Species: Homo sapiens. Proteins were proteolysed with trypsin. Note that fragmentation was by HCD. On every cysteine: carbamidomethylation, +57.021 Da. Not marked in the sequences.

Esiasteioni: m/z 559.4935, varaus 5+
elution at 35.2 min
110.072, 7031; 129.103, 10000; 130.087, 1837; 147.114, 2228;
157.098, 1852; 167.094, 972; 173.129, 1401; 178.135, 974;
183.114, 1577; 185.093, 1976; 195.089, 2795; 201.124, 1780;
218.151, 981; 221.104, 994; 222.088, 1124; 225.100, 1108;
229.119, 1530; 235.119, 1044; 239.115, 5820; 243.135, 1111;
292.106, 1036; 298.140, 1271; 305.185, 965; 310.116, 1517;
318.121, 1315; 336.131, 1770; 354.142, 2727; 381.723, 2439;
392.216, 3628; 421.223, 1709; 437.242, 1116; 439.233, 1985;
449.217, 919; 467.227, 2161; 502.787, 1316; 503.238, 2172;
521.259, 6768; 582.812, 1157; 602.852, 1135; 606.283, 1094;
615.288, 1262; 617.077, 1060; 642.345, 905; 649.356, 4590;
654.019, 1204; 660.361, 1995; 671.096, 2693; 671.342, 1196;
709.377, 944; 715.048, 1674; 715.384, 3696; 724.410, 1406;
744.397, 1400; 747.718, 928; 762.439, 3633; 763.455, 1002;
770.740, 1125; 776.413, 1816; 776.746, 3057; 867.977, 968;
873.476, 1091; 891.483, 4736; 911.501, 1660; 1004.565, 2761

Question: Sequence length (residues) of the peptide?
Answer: Residues: 26.

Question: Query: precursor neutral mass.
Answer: The value is 2792.431 Da, the product of (m/z − 1.00728) and 5.

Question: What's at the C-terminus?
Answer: Residue: lysine (K).

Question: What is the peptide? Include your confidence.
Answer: IDTHPSPSHSSTVKDSLIELKESSAK
Chance of being right: 0.99

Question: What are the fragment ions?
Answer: 110.072 (imm H); 129.103 (y1-H2O); 130.087 (y1-NH3); 147.114 (y1); 157.098 (internal PS-CO); 185.093 (internal PS); 201.124 (a2); 218.151 (y2); 221.104 (internal TH-H2O); 225.100 (internal SH); 229.119 (b2); 235.119 (internal HP); 239.115 (internal TH); 243.135 (internal IE); 305.185 (y3); 336.131 (internal DTH-H2O); 354.142 (internal DTH); 381.723 (y7++); 392.216 (y4); 437.242 (y8-H2O++); 439.233 (a4); 449.217 (b4-H2O); 467.227 (b4); 502.787 (y9++); 521.259 (y5); 602.852 (y11++); 615.288 (b12-H2O++); 649.356 (y6); 660.361 (y12++); 715.048 (y20+++); 715.384 (y20+++ isotope); 724.410 (y13++); 762.439 (y7); 776.413 (y22+++); 776.746 (y22+++ isotope); 867.977 (y16++); 873.476 (y8-H2O); 891.483 (y8); 911.501 (y17++); 1004.565 (y9)

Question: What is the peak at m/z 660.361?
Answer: That's y12++ at m/z 660.361, in other words the last 12 residues (DSLIELKESSAK), charge 2+.